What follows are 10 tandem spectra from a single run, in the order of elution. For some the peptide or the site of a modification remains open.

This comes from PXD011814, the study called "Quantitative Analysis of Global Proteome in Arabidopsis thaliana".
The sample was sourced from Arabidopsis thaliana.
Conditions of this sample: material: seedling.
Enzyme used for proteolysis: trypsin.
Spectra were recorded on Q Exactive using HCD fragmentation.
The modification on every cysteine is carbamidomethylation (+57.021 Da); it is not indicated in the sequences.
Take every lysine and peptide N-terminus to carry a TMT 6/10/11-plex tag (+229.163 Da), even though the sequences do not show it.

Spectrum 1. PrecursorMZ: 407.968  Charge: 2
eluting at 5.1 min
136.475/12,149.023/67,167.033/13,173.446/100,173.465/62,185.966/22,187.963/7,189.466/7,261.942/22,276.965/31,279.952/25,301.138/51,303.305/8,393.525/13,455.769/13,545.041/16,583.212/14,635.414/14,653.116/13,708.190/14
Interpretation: unidentified

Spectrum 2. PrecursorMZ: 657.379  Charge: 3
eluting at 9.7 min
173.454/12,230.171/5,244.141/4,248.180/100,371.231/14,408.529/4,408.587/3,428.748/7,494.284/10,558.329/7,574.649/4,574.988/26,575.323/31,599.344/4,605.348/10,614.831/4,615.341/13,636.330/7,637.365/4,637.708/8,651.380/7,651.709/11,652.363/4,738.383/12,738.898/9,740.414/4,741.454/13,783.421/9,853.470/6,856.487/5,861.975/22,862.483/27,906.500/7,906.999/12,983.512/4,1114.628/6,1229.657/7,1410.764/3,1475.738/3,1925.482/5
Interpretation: unidentified

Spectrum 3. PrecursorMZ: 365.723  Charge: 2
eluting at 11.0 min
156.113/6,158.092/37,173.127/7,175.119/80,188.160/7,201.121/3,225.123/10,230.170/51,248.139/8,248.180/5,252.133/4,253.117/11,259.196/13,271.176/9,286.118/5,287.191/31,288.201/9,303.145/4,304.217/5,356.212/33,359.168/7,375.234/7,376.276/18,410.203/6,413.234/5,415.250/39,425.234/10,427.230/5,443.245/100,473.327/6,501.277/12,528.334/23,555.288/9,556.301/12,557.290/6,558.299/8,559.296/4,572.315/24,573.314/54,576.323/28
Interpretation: no peptide assigned

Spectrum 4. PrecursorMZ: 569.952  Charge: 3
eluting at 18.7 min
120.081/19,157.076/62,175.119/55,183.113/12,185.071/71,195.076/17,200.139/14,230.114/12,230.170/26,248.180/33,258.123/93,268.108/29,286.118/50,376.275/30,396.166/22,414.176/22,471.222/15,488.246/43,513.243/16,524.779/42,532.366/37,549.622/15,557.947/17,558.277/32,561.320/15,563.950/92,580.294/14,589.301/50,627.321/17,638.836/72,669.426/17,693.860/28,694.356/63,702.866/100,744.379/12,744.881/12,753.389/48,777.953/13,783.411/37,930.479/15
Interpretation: not identified

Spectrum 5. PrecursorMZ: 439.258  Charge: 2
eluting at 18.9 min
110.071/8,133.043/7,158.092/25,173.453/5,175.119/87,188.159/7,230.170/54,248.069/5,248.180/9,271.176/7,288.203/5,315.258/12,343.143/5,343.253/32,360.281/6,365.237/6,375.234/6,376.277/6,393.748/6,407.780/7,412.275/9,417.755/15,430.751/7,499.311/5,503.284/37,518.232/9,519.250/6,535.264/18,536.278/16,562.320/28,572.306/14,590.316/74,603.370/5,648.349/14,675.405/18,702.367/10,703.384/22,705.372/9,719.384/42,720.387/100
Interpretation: no reliable match

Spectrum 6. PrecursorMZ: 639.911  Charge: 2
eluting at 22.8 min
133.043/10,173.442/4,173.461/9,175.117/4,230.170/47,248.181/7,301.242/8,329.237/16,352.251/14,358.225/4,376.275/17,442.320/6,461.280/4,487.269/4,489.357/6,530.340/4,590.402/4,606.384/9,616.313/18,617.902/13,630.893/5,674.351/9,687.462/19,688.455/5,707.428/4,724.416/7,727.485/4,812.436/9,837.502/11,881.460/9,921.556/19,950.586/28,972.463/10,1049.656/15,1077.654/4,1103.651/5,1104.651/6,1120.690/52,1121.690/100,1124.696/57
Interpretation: VLLFNSK, probability 70%
Identified fragments: {"230.170": "whole tag", "301.242": "a1", "329.237": "b1", "376.275": "y1", "442.320": "b2", "724.416": "y4", "837.502": "y5", "950.586": "y6"}

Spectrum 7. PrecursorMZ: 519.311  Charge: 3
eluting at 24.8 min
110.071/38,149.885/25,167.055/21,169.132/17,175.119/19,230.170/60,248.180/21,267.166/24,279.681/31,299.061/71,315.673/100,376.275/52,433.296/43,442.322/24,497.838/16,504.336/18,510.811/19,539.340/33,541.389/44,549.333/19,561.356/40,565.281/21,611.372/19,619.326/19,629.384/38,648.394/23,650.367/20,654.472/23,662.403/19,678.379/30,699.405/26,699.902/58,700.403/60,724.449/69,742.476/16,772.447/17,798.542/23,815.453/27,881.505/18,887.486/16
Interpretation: FLREELYK, probability 30%
Identified fragments: {"230.170": "whole tag", "376.275": "y1", "539.340": "y2", "887.486": "b5-NH3"}

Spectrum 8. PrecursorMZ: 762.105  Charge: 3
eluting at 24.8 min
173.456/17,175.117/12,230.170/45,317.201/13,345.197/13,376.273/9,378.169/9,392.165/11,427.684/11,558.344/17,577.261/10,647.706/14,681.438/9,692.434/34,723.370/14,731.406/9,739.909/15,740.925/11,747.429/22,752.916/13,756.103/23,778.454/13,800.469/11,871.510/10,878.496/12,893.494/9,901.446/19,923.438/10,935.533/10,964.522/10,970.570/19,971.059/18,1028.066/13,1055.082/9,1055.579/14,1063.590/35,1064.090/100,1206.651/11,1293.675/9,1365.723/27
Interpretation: no confident match

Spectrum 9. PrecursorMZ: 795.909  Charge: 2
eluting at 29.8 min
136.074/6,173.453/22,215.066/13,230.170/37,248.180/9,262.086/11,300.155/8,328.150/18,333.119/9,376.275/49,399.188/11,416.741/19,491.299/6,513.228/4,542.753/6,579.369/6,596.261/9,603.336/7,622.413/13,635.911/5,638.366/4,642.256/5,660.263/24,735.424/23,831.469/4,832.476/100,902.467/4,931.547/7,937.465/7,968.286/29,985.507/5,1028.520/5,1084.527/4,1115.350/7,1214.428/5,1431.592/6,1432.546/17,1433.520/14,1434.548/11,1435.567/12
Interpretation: none found

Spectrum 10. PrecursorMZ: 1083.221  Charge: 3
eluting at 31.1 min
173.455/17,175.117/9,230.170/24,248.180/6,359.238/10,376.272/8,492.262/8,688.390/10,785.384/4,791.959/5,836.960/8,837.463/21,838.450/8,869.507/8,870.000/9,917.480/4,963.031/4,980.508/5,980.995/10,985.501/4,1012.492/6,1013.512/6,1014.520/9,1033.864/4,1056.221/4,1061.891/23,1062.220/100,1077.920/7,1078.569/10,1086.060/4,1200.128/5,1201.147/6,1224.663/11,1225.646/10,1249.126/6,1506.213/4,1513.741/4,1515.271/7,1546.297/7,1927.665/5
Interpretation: M(ox)EIDDSIGMSGEGVKPLPNDITDALR, probability 80%; or MEIDDSIGM(ox)SGEGVKPLPNDITDALR, probability 5%
Identified fragments (first sequence): {"175.117": "y1", "230.170": "whole tag", "359.238": "y3", "688.390": "y6", "785.384": "b5-CH4SO", "869.507": "y14 2+", "917.480": "y8", "985.501": "b7-CH4SO", "1012.492": "b15 2+", "1014.520": "y9", "1061.891": "precursor-CH4SO 3+", "1200.128": "y21 2+", "1224.663": "y11", "1249.126": "y22-NH3 2+"}